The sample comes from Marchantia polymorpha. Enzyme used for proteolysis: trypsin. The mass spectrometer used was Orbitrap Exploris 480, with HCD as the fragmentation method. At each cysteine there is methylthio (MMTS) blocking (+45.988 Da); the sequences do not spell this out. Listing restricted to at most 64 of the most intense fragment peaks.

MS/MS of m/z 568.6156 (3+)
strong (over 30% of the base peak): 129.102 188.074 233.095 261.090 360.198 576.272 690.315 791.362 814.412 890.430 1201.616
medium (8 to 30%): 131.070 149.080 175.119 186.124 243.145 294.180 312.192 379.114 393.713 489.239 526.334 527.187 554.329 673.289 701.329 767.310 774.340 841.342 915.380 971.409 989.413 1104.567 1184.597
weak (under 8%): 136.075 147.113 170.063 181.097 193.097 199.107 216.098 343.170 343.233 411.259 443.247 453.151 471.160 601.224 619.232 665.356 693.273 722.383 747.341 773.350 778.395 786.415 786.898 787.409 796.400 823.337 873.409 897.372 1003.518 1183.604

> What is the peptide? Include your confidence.
MEGGKPTIVTNSEGQR
Chance of being right: 0.99

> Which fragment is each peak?
y1 175.119, int(PT-H2O) 181.097, int(GK) 186.124, int(PT) 199.107, int(TN) 216.098, a2 233.095, int(GGK) 243.145, b2 261.090, int(PTI-H2O) 294.180, int(PTI) 312.192, y3-NH3 343.170, y3 360.198, int(PTIV) 411.259, y4 489.239, y5 576.272, y12^2 665.356, y6-NH3 673.289, y6 690.315, b7 701.329, y14^2 722.383, y7-H2O 773.350, y7-NH3 774.340, y15-NH3^2 778.395, a8 786.415, y15^2 786.898, y7 791.362, b8-H2O 796.400, b8 814.412, y8-NH3 873.409, y8 890.430, y9 1003.518, y10 1104.567, y11-H2O 1183.604, y11-NH3 1184.597, y11 1201.616

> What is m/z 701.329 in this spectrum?
m/z 701.329 is identified as b7, representing the first 7 residues (MEGGKPT), charge 1+.

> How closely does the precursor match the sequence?
Calculated m/z 568.6176 implies an error of -3.4 ppm.

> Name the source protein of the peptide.
Uncharacterized protein (AXG93_1409s1230, A0A176WKT2), residues 94 to 109.

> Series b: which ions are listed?
b2, b7 and b8.